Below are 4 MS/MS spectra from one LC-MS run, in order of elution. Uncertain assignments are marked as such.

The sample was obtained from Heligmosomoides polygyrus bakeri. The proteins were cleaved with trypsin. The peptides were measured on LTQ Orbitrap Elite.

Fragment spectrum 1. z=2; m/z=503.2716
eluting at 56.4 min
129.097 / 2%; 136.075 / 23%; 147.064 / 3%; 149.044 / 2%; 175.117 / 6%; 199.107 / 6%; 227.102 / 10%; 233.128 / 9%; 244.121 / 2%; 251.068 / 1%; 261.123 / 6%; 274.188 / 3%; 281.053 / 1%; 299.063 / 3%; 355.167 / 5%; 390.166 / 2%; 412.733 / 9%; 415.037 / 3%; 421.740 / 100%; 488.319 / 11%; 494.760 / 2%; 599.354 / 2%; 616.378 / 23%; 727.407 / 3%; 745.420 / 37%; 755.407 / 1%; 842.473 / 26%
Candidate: YPEQTLVR
Certainty: 98%
Calculated mass: 1004.5291 Da
Share of listed intensity explained: 92%
Bond coverage: 6 of 7
Protein's organism: Heligmosomoides polygyrus
Observed mass: 1004.529 Da
Assignments: 136.075 -> imm Y, 175.117 -> y1, 199.107 -> int(PE-28), 227.102 -> int(PE), 233.128 -> a2, 261.123 -> b2, 274.188 -> y2, 390.166 -> b3, 412.733 -> y7-18^2+, 421.740 -> y7^2+, 488.319 -> y4, 494.760 -> parent-17^2+, 599.354 -> y5-17, 616.378 -> y5, 727.407 -> y6-18, 745.420 -> y6, 842.473 -> y7

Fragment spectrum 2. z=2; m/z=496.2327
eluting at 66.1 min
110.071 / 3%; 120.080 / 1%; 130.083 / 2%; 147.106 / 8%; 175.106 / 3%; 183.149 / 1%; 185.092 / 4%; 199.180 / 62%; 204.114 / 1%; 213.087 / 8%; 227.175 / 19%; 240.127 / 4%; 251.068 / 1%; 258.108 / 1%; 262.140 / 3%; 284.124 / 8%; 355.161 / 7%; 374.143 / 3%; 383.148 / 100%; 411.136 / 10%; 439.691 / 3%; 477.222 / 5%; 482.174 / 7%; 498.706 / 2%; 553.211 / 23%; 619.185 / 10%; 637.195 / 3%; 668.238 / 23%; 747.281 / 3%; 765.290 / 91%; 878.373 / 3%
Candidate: LIPEDAGC[+45.9877]K
Certainty: 70%
Observed mass: 990.451 Da
Assignments: 199.180 -> a2, 227.175 -> b2, 374.143 -> y7-18^2+, 383.148 -> y7^2+, 439.691 -> y8^2+, 619.185 -> int(PEDAGC[+45.9877]), 668.238 -> y6, 747.281 -> y7-18, 765.290 -> y7, 878.373 -> y8

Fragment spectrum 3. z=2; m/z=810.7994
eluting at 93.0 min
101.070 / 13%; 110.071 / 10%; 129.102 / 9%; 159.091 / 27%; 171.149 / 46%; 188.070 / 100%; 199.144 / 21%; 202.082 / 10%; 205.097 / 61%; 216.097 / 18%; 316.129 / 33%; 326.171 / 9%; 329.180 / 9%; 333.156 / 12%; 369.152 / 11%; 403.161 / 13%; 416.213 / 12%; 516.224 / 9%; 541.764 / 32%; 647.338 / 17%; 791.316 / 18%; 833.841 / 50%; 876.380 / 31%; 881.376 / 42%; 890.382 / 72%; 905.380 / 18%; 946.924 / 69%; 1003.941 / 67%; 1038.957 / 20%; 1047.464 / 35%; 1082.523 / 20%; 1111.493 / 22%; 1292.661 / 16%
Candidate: no peptide assigned
Observed mass: 1619.584 Da

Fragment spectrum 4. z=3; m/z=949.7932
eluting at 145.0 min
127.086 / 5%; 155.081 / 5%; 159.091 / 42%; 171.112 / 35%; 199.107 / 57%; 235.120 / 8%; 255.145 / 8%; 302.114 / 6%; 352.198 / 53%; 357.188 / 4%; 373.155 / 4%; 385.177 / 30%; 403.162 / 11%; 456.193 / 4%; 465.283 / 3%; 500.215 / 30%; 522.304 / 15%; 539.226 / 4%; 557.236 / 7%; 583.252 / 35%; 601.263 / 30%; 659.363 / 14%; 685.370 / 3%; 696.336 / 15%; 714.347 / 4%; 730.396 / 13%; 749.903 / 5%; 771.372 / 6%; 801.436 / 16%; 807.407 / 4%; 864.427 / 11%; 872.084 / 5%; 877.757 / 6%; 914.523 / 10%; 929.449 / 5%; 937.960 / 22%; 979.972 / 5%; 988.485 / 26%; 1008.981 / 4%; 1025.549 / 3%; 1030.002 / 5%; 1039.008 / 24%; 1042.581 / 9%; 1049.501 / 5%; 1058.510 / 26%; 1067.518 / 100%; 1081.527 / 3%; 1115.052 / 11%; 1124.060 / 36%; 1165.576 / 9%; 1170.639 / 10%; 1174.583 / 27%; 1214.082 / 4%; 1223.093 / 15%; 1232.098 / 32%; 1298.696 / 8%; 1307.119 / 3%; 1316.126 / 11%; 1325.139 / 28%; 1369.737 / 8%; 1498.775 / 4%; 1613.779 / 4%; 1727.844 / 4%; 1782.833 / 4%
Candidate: no reliable match
Observed mass: 2846.358 Da